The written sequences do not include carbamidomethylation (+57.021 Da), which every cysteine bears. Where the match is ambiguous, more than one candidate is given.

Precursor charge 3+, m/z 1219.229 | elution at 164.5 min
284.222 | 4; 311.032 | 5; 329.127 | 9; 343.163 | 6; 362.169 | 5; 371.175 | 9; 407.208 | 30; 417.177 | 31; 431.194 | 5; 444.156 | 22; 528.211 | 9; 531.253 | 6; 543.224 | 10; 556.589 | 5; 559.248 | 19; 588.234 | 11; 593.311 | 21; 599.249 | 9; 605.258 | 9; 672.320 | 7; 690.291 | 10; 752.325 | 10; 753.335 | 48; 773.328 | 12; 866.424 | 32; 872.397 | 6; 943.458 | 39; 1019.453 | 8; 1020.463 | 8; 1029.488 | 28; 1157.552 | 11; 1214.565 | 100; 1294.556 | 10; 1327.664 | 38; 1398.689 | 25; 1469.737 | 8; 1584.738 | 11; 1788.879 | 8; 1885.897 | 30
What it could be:
  QDVFDFPACDVFTVEPGFDAALGQYLCSVTMR (prob. 0.99)
PTMs: only the fixed ones; Molecular formula: C163H239N39O51S3; Explained intensity: 86%; Protein match: Nuclear pore membrane glycoprotein 210 (Nup210, Q9QY81); Residues the ladder does not order: Q1-V3, F4-D5, P7-V11, F12-E15, P16-F18, S28-V29, T30-R32
Fragment annotation: {"407.208": "y3 +TMR", "593.311": "y5 +SV", "753.335": "y6 +C", "866.424": "y7 +L", "1029.488": "y8 +Y", "1157.552": "y9 +Q", "1214.565": "y10 +G", "1327.664": "y11 +L", "1398.689": "y12 +A", "1469.737": "y13 +A", "1584.738": "y14 +D", "1885.897": "y17 +PGF", "943.458": "y17++", "343.163": "b3 +QDV", "605.258": "b5 +FD", "752.325": "b6 +F", "1294.556": "b11", "588.234": "b5-NH3", "329.127": "PAC internal", "362.169": "DVF internal", "417.177": "PGFD internal", "431.194": "DFPA internal", "444.156": "PACD internal", "543.224": "PACDV internal", "559.248": "PGFDAA internal", "690.291": "PACDVF internal"}

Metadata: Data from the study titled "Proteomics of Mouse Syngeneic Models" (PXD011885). organism=Mus musculus. Digest: trypsin. Spectra from Q Exactive, fragmentation method HCD.